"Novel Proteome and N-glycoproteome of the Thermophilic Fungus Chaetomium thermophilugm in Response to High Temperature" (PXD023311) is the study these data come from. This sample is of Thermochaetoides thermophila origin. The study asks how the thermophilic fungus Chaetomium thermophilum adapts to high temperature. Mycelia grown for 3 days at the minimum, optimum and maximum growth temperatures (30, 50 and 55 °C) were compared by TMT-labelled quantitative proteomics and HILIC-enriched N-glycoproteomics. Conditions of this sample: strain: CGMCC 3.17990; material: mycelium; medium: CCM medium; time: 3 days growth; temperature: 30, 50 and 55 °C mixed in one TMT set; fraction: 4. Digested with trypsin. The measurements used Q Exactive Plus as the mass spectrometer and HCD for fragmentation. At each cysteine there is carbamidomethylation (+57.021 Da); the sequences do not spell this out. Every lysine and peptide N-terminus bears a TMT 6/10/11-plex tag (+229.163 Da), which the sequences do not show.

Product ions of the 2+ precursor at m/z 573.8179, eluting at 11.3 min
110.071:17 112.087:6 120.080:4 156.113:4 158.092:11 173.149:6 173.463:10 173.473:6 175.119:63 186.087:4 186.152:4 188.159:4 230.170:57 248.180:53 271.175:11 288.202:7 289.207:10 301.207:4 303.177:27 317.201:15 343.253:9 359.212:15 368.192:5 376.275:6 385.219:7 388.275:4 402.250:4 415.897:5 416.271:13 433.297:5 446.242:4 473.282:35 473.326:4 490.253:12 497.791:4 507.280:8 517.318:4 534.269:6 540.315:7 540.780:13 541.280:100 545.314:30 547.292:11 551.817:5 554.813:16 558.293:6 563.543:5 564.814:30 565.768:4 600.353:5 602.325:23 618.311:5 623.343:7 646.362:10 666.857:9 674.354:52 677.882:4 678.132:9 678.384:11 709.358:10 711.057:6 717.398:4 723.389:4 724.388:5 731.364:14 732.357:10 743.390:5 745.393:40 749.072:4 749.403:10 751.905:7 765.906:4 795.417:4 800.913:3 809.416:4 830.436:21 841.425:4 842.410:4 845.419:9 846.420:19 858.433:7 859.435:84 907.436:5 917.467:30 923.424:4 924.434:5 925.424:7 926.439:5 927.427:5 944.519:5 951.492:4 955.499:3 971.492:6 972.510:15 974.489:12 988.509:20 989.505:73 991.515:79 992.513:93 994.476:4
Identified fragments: 112.087 imm R-NH3, 158.092 y1-NH3, 175.119 y1, 230.170 intact tag, 271.175 y2-NH3, 288.202 y2, 289.207 a1, 317.201 b1, 385.219 y3-NH3, 388.275 a2, 402.250 y3, 416.271 b2, 473.282 y4, 517.318 a3, 545.314 b3, 564.814 precursor-H2O^2, 602.325 y5, 646.362 a4, 674.354 b4, 717.398 a5, 731.364 y6, 745.393 b5, 830.436 y7, 841.425 b6-H2O, 842.410 b6-NH3, 859.435 b6, 944.519 a7, 955.499 b7-NH3, 972.510 b7
ID: SVEEANIR [0.99]
Modified residues: only the fixed ones; Molecular formula: C45[13C]4H84N13[15N]O17; Theoretical neutral mass: 1145.6243 Da; Precursor mass error: -2.7 ppm; Explained intensity: 39%; Bonds covered: 7 of 7; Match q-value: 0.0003; Species: Chaetomium thermophilum; Neutral mass: 1145.621 Da; Stretches of unproven order: none